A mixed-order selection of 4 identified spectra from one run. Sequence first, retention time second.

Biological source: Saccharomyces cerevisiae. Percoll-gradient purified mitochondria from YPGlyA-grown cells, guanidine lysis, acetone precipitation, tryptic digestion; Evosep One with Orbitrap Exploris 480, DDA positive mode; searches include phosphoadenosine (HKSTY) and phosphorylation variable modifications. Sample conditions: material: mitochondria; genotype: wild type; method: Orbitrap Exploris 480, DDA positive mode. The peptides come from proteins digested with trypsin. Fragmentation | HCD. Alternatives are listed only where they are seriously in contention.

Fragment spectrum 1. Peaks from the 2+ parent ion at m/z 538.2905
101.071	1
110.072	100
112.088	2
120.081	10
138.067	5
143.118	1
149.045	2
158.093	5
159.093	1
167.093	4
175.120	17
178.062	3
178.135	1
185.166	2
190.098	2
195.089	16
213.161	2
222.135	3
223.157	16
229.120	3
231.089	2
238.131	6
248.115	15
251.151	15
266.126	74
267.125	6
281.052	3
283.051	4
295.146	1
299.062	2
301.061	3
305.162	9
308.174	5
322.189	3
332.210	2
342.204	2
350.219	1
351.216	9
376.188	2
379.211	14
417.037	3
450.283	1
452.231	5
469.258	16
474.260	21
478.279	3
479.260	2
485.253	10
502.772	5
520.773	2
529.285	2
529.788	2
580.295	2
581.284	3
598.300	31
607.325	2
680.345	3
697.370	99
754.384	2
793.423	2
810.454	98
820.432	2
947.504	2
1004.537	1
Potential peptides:
1) AGHLVEFFR | 99%
Peak labels: Imm-H at 110.07 | y5 at 697.37 | y6 at 810.45 | b3 at 266.13 | y4 at 598.30 | y7++ at 474.26 | y1 at 175.12 | y3 at 469.26 | internal GH at 195.09 | internal HL-CO at 223.16 | internal HL at 251.15 | b3-H2O at 248.12 | b4 at 379.21 | Imm-F at 120.08 | a4 at 351.22 | y2-NH3 at 305.16 | a3 at 238.13 | y3-NH3 at 452.23 | y8++ at 502.77 | y1-NH3 at 158.09 | internal GHL at 308.17 | internal GH-CO at 167.09 | b5 at 478.28 | y2 at 322.19 | y5-NH3 at 680.35 | internal VE at 229.12 | internal LVE at 342.20 | y4-H2O at 580.30 | precursor-H2O++ isotope at 529.79 | Imm-R-NH3 at 112.09 | internal HLVE at 479.26 | internal VEF at 376.19 | precursor-H2O++ at 529.29 | internal LV at 213.16 | internal LV-CO at 185.17 | b6 at 607.33 | b7 at 754.38 | y6-NH3 at 793.42 | internal FF at 295.15 | a2 at 101.07 | a5 at 450.28 | y8 at 1004.54 | internal HLV at 350.22
Recorded at 55.1 min

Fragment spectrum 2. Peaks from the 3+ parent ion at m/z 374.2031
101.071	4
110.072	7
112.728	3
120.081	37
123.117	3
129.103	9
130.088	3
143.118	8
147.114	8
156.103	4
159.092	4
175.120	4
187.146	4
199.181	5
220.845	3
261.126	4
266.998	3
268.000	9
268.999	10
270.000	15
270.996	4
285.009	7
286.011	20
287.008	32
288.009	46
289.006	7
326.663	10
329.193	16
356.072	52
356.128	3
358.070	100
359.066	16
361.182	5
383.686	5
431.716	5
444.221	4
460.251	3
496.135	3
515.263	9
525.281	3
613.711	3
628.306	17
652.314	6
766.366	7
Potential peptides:
1) AGILNHADGPR | 99%
Peak labels: y3 at 329.19 | y6++ at 326.66 | y5 at 515.26 | Imm-H at 110.07 | y7 at 766.37 | y6 at 652.31 | y8-NH3++ at 431.72 | y7++ at 383.69 | y4 at 444.22 | y1 at 175.12 | a2 at 101.07 | y10++ at 525.28
Recorded at 41.7 min

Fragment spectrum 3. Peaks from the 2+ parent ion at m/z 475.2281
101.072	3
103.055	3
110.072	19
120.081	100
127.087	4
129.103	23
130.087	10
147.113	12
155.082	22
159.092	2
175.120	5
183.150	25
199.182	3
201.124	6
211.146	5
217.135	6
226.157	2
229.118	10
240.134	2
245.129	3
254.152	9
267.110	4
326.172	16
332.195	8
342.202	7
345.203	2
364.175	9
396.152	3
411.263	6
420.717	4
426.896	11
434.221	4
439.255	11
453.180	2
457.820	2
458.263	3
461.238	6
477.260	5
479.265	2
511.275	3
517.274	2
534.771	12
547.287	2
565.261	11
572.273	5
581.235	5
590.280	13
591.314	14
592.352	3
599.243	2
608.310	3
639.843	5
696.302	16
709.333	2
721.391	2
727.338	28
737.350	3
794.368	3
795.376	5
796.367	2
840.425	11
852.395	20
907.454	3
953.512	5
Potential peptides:
1) PGVMMAMGR | 99%
Peak labels: b2 at 155.08 | y8 at 852.40 | y6 at 696.30 | y5 at 565.26 | b3 at 254.15 | y1 at 175.12 | y7 at 795.38 | a2 at 127.09 | y4 at 434.22 | a3 at 226.16
Recorded at 49.9 min

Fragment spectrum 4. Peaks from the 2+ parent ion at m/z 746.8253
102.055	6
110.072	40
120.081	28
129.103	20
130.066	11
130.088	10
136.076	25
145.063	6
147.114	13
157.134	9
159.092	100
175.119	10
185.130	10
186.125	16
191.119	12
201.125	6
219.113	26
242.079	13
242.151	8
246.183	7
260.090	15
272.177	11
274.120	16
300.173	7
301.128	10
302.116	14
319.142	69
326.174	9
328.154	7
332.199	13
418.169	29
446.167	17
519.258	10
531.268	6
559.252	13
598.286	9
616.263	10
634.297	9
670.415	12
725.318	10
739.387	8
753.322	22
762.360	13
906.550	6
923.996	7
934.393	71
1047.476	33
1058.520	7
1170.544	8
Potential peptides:
1) GSDWLGDQDSIHY | 99%
Peak labels: Imm-W at 159.09 | y8 at 934.39 | y2 at 319.14 | Imm-H at 110.07 | y9 at 1047.48 | Imm-Y at 136.08 | b4 at 446.17 | internal DW-CO at 274.12 | b3 at 260.09 | internal DW at 302.12 | b5 at 559.25 | b3-H2O at 242.08 | internal WL-CO at 272.18 | y2-H2O at 301.13 | y4 at 519.26 | internal WL at 300.17 | b2 at 145.06 | internal SI at 201.13
Recorded at 53.6 min